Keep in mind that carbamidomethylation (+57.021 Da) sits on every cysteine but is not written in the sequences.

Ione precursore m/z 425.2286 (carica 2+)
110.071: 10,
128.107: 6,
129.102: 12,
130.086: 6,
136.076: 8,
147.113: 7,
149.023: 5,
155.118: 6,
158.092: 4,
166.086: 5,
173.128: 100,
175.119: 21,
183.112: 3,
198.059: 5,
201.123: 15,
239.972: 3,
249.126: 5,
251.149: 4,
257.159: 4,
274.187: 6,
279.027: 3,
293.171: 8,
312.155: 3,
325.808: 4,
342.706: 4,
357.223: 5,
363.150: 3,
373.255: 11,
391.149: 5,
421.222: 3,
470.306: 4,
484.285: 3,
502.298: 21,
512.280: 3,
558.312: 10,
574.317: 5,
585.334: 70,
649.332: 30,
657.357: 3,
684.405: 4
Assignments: 158.092 (y(1)-NH3), 173.128 (a(2)), 175.119 (y(1)), 183.112 (b(2)-H2O), 201.123 (b(2)), 257.159 (y(2)-NH3), 274.187 (y(2)), 373.255 (y(3)), 484.285 (y(4)-H2O), 502.298 (y(4)), 585.334 (y(5)-CH4SO), 649.332 (y(5)), 684.405 (y(6)-CH4SO)
Sequences that fit: {"TVM(ox)EVVR": "99%"}
Modifications: oxidation on M3 | Formula: C35H64N10O12S | Intensity explained: 67% | Bond coverage: 5 of 6 | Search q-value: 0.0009 | Observed mass: 848.443 Da | Residues the ladder does not order: T1-V2

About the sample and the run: The digest was prepared with trypsin. Instrument: Q Exactive, HCD.